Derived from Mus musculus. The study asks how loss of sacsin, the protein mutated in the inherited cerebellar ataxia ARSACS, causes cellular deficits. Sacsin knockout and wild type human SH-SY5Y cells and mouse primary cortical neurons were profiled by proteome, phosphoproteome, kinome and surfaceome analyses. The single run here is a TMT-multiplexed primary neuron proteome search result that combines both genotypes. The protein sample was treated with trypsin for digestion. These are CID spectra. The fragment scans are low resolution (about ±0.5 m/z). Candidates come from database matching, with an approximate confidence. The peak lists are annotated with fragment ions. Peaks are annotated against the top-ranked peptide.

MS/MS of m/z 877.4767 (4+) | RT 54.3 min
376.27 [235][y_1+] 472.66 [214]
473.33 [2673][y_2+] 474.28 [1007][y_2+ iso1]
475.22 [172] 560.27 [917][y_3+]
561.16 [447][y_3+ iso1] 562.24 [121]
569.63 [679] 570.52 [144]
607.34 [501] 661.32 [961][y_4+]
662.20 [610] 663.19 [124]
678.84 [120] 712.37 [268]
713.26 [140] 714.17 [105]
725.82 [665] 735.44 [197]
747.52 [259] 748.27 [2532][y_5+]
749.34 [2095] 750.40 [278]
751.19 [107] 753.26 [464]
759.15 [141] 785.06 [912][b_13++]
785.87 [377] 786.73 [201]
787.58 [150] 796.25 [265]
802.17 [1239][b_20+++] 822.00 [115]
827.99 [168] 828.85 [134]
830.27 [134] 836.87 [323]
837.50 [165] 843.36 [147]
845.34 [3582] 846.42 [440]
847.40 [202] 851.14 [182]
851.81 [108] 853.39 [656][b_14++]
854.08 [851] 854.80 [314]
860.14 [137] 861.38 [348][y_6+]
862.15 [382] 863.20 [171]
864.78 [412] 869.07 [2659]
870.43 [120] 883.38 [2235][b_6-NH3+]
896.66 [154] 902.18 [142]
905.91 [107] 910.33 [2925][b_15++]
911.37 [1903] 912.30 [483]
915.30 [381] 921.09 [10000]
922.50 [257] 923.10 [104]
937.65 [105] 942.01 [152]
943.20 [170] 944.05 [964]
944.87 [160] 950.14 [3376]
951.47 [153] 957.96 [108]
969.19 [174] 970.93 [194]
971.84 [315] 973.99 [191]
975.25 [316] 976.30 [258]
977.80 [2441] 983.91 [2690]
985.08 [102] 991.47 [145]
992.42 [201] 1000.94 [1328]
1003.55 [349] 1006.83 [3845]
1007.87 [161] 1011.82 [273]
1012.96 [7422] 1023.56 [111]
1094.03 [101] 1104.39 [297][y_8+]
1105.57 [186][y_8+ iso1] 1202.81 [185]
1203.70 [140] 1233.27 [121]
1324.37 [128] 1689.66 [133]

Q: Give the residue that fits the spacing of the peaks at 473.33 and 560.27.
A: The interval measures 86.94 and matches serine (S), residue mass 87.03.

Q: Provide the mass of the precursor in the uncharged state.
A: With 1.00728 as the proton mass, (m/z − 1.00728) × 4 = 3505.878 Da.

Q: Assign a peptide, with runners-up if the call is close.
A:
1. (tmt)-VSIQSRPGSSQLVHIPEETQENISTSPK(tmt) - high

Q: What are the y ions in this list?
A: y1, y2, y3, y4, y5, y6 and y8.

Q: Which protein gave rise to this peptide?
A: Phospholipid phosphatase-related protein type 4 (Plppr4, Q7TME0), residues 524 to 551.

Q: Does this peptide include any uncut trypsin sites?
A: No, none.